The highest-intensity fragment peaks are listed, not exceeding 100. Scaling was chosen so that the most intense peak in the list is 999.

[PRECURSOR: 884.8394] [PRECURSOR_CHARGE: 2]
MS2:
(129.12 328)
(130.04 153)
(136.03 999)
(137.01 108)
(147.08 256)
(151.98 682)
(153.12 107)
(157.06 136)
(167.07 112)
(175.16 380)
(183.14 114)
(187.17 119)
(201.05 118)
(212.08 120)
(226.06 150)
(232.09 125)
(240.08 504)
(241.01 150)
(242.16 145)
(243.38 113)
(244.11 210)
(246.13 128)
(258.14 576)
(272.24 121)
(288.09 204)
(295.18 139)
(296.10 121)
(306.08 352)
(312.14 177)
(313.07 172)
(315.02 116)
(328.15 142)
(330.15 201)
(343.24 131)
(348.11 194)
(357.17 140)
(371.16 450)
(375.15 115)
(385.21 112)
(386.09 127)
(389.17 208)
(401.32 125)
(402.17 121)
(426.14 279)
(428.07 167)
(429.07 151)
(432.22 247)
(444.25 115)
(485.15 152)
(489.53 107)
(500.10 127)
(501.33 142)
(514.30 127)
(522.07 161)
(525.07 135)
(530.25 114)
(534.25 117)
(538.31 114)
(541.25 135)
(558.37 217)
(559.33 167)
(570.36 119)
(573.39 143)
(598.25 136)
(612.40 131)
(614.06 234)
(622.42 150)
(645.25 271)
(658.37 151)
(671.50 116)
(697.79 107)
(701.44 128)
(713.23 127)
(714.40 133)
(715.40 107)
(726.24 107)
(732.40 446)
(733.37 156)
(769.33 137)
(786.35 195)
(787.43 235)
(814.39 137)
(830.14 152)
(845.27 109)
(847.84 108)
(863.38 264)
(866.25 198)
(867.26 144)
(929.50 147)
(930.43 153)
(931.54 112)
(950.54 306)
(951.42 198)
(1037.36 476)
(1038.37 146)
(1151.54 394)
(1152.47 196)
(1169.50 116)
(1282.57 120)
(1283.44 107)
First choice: EQMMNSSMSSGS(+79.97)GSLR (more likely than not); or EQMMNSSMSS(+79.97)GSGSLR (less likely)
Positional isomers that this scan does not fully resolve.
Protein: Disks large homolog 3 (Dlg3, P70175)
Residues: 500-515
Organism: Mus musculus
Annotated peaks, assuming the first: 175.16 is y1, 240.08 is b2-H2O, 258.14 is b2, 288.09 is y2, 371.16 is b3-H2O, 375.15 is y3, 389.17 is b3, 432.22 is y4, 501.33 is y5-H3PO4, 558.37 is y6-H3PO4, 645.25 is y7-H3PO4, 732.40 is y8-H3PO4, 733.37 is y8-H3PO4 13C, 863.38 is y9-H3PO4, 950.54 is y10-H3PO4, 951.42 is y10-H3PO4 13C, 1037.36 is y11-H3PO4, 1038.37 is y11-H3PO4 13C, 1151.54 is y12-H3PO4, 1282.57 is y13-H3PO4, 1283.44 is y13-H3PO4 13C

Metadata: The sample material stems from Mus musculus. The instrument used was Orbitrap Fusion Lumos. Expect fragment mass errors of up to 0.5 m/z.